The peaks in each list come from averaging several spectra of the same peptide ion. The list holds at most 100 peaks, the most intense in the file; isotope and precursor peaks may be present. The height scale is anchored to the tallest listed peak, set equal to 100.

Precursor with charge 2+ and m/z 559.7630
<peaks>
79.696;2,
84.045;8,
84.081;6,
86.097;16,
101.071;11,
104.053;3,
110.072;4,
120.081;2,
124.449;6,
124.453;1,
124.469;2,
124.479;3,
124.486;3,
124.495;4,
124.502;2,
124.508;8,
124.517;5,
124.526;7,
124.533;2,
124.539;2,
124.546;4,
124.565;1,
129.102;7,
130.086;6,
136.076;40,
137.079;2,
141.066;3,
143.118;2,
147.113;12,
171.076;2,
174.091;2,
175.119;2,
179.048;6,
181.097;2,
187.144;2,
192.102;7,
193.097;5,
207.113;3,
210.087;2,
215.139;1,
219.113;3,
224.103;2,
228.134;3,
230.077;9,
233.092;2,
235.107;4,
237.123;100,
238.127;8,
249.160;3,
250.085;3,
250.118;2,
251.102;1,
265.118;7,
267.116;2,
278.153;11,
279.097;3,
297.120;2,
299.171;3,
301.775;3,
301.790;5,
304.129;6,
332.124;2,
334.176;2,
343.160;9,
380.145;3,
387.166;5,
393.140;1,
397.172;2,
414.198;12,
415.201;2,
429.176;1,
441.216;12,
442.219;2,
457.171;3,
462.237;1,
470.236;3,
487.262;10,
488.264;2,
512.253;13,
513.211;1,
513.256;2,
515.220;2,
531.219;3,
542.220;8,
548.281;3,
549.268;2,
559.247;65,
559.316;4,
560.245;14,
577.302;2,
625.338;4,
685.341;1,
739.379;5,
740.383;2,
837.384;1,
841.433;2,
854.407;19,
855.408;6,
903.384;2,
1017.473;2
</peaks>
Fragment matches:
84.08  immonium K-NH3
86.10  immonium L/I
104.05  immonium M
129.10  y1-H2O
130.09  y1-NH3
136.08  immonium Y
137.08  immonium Y isotope
147.11  y1
207.11  internal AY-CO
228.13  internal NI
230.08  internal DN
235.11  internal AY
237.12  a2
238.13  a2 isotope
251.10  internal YD-CO
265.12  b2
278.15  y2
279.10  internal YD
299.17  internal NIA
343.16  internal DNI
380.15  b3
393.14  internal YDN
414.20  internal DNIA
415.20  internal DNIA isotope
441.22  y3
442.22  y3 isotope
462.24  internal NIAY
512.25  y4
513.26  y4 isotope
625.34  y5
739.38  y6
740.38  y6 isotope
837.38  y7-NH3
854.41  y7
855.41  y7 isotope
1017.47  y8
Assignment: TYDNIAYMK (99%)
Modifications: none | Monoisotopic mass: 1117.5114 Da | Organism: Escherichia coli | Stretches of unproven order: none

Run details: The sample under study is from Escherichia coli. Fragmentation | HCD.